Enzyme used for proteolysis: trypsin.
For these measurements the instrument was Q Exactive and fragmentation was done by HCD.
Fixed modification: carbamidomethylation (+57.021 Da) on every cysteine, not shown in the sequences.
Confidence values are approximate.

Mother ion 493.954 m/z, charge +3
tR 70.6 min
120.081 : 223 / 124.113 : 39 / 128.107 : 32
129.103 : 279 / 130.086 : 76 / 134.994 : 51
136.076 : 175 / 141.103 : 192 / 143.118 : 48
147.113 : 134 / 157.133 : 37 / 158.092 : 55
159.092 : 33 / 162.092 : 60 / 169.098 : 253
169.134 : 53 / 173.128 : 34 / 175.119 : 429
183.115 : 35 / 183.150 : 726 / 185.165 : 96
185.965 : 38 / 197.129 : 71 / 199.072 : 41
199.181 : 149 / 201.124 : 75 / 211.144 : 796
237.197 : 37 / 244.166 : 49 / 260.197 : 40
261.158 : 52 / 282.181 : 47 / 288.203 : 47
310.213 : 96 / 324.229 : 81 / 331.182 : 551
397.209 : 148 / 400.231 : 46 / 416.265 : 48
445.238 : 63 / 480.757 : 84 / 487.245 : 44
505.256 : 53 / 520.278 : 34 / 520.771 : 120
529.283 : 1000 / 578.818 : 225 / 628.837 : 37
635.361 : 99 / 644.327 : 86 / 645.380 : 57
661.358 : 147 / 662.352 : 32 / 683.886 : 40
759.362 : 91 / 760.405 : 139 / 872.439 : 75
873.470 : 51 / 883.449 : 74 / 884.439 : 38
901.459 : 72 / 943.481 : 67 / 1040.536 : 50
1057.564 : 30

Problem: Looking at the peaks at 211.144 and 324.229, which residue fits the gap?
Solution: Peak-to-peak difference 113.085; matches leucine or isoleucine (L/I), residue mass 113.084.

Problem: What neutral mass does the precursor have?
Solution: 1478.840 Da. Working: subtract the proton mass 1.00728 from the m/z, then multiply by 3.

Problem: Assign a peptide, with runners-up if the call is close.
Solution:
1. LPLVPALDGCLRR (prob. 99%)

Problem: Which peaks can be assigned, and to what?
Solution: 141.103 = PA-28 internal; 158.092 = y(1)-17; 169.098 = PA internal; 169.134 = VP-28 internal; 175.119 = y(1); 183.150 = a(2); 197.129 = VP internal; 211.144 = b(2); 282.181 = PAL internal; 310.213 = PLV internal; 324.229 = b(3); 331.182 = y(5)^2; 397.209 = PALD internal; 445.238 = y(7)^2; 480.757 = y(8)^2; 487.245 = GCLR internal; 520.278 = y(9)-18^2; 520.771 = y(9)-17^2; 529.283 = y(9)^2; 578.818 = y(10)^2; 635.361 = y(11)^2; 644.327 = y(5)-17; 661.358 = y(5); 683.886 = y(12)^2; 759.362 = y(6)-17; 872.439 = y(7)-17; 943.481 = y(8)-17; 1040.536 = y(9)-17; 1057.564 = y(9)